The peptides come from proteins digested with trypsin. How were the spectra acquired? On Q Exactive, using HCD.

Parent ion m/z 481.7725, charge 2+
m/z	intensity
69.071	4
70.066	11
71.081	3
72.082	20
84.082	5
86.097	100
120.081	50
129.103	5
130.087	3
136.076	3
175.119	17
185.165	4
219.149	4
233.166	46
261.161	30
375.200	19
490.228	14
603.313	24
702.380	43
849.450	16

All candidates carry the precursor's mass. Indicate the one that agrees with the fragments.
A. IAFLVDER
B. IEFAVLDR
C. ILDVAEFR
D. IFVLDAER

Choose D, IFVLDAER. Ion matches (b and y): 2 for A, 2 for B, 2 for C and 7 for D.

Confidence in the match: 99%
Fragment annotation: 72.082 -> imm. V, 86.097 -> imm. L/I, 120.081 -> imm. F, 175.119 -> y1, 233.166 -> a2, 261.161 -> b2, 375.200 -> y3, 490.228 -> y4, 603.313 -> y5, 702.380 -> y6, 849.450 -> y7